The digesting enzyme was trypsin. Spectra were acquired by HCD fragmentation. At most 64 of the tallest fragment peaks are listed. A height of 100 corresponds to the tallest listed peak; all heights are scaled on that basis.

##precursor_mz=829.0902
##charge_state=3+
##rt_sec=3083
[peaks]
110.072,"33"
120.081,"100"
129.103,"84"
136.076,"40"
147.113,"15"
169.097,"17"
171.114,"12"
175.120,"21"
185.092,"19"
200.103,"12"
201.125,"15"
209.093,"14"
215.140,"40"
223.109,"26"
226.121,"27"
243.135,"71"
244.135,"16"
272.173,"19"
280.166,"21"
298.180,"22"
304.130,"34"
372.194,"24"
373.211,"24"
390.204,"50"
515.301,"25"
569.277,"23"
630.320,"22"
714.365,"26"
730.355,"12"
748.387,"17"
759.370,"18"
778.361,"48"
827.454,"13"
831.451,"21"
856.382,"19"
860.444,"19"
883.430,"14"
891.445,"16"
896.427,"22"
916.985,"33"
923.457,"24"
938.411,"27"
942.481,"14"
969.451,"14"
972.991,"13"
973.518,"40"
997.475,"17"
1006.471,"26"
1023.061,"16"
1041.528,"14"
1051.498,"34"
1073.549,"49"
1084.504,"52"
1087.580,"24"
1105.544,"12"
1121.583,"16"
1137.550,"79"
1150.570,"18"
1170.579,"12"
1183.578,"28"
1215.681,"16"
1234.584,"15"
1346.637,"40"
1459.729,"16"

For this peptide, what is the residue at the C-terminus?
R (arginine).

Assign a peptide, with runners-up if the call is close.
DKPSLVGESLIYVSTHEDSGVPR
ID confidence: 0.99

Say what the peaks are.
mz,ion
110.072,imm. H
136.076,imm. Y
175.120,y1
226.121,b2-H2O
244.135,b2
272.173,y2
280.166,PSL-H2O internal
298.180,PSL internal
515.301,y5
630.320,y6
730.355,y13²⁺
759.370,y7
896.427,y8
923.457,y17²⁺
972.991,y18²⁺
997.475,y9
1084.504,y10
1121.583,y21²⁺
1183.578,y11
1346.637,y12
1459.729,y13
Probable second peptide in the scan: FSSVEVDLPAMM[+15.9949]GQK, 2+, precursor 827.89. Ions: y1 147.113, y7 778.361, y8 891.445, y9 1006.471, y10 1105.544, y11 1234.584